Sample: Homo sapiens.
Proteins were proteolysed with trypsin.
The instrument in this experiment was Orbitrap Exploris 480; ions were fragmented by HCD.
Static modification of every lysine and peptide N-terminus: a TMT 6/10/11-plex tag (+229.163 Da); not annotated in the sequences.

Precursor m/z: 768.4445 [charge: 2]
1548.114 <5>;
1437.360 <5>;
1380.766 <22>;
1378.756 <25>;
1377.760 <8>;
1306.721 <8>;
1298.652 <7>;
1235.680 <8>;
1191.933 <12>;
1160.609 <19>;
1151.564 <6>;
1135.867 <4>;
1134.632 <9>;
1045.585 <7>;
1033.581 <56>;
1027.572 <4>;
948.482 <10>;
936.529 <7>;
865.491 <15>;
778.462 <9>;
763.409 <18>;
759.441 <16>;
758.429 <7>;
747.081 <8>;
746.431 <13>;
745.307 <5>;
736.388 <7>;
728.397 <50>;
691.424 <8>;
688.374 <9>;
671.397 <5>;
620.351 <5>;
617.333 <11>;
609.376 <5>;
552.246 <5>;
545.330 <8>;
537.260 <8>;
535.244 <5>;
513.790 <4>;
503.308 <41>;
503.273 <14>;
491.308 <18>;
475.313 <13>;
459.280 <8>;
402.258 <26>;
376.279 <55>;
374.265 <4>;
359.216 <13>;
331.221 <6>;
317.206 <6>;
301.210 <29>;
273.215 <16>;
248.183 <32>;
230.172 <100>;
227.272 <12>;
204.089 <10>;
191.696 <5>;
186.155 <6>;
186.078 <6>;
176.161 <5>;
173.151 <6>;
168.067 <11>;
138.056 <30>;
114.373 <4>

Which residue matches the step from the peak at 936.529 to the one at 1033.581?
The match is proline (P): gap 97.052, residue mass 97.053.

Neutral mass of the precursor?
By the relation M = (m/z − 1.00728) × 2, M is 1534.874 Da.

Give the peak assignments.
  376.279 y1
  491.308 y2
  691.424 y4
  778.462 y5
  865.491 y6
  936.529 y7
  1033.581 y8
  1134.632 y9
  1235.680 y10
  301.210 b1
  402.258 b2
  503.308 b3
  671.397 b5
  758.429 b6
  1045.585 b9
  1160.609 b10
  1027.572 b9-H2O
  273.215 a1
  374.265 a2
  475.313 a3
  759.441 prec-H2O++
  230.172 intact tag

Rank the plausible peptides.
- ATTPASSSIDK, high

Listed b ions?
b1, b2, b3, b5, b6, b9 and b10.

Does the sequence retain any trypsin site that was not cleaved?
No missed sites.

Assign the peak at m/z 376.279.
m/z 376.279 = y1; the last residue (K), charge 1+.

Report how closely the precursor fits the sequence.
Theoretical m/z 768.4377; mass error +8.9 ppm.